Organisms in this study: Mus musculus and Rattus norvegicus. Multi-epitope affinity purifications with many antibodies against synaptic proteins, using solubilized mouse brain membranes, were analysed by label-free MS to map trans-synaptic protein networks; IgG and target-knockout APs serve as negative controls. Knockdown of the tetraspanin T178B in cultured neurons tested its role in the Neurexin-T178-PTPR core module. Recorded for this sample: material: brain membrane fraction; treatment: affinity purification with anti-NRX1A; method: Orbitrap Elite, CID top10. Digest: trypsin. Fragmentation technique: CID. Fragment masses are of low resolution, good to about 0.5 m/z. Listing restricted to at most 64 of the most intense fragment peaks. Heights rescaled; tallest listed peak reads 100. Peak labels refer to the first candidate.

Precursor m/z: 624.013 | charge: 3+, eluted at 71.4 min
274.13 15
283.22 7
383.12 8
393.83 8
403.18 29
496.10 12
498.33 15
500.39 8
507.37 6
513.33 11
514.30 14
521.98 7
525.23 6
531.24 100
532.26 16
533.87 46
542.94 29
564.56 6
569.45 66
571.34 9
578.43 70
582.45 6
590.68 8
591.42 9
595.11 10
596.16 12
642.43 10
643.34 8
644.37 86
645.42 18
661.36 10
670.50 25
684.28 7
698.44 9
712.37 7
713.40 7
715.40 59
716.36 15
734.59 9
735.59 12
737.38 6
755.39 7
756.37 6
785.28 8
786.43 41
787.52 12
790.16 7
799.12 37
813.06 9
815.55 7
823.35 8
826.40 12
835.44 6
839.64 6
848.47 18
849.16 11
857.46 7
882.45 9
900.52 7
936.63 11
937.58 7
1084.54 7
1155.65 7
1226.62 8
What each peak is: 274.13: y2, 403.18: y3, 531.24: y4, 644.37: y5, 715.40: y6, 786.43: y7, 393.83: y7++, 857.46: y8, 735.59: y13++, 835.44: y15++, 514.30: b5, 642.43: b6, 900.52: b8, 507.37: b9++, 1084.54: b10, 542.94: b10++, 1155.65: b11, 578.43: b11++, 1226.62: b12, 670.50: b13++, 734.59: b14++, 799.12: b15++, 848.47: b16++, 513.33: y4-H2O, 698.44: y6-NH3, 383.12: b4-H2O, 882.45: b8-H2O, 498.33: b9-H2O++, 533.87: b10-H2O++, 569.45: b11-H2O++, 661.36: b13-H2O++, 532.26: y4 isotope, 645.42: y5 isotope, 716.36: y6 isotope, 787.52: y7 isotope
Candidate peptides:
* EATVLKEELAAALQEVR - secure
Formula: C81H140N22O28 | Theoretical neutral mass: 1869.0207 Da | Backbone bonds with an ion: 13 of 16 | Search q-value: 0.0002 | Protein match: Catenin alpha-3 (Ctnna3, Q65CL1) | Residues: 79-95 | Taxon: Mus musculus | Order not shown by the fragments: E1-A2, T3-V4